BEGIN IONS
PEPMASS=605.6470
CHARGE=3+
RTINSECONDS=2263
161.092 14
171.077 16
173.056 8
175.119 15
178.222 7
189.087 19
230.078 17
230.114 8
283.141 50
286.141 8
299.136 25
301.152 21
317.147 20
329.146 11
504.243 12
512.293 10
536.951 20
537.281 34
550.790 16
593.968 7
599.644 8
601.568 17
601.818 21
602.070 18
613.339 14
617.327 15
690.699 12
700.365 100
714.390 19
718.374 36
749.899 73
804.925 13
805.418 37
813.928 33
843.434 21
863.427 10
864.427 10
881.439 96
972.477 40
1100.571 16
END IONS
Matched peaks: 175.119 = y1 +R; 512.293 = y4 +SHL; 613.339 = y5 +T; 714.390 = y6 +T; 843.434 = y7 +E; 972.477 = y8 +E; 1100.571 = y9 +K; 550.790 = y9++; 700.365 = y12++ +GEI; 749.899 = y13++ +V; 813.928 = y14++ +Q; 189.087 = b2 +ST; 317.147 = b3 +Q; 804.925 = y14-H2O++; 805.418 = y14-NH3++; 171.077 = b2-H2O; 299.136 = b3-H2O; 161.092 = a2; 599.644 = prec-H2O+++; 230.114 = TQ internal; 286.141 = VGE internal
Best candidate: STQVGEIKEETTSHLR
Confidence: 0.99
Chemical formula: C75H127N23O29; Monoisotopic mass: 1813.9170 Da; Matched intensity: 55%; Backbone bonds with an ion: 10 of 15; Neutral mass: 1813.919 Da

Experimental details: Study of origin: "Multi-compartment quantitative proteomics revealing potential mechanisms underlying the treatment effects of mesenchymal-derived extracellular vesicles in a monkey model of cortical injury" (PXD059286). The sample originates from Macaca mulatta. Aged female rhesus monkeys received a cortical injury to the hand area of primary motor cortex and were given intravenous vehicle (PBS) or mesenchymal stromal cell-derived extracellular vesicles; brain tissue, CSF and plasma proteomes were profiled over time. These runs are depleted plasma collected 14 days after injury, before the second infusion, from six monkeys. The sample: material: depleted plasma; health: cortical injury of primary motor cortex; time: 14 days after injury (before second infusion). Protease for the digest: trypsin. Instrument: Orbitrap Fusion Lumos, HCD.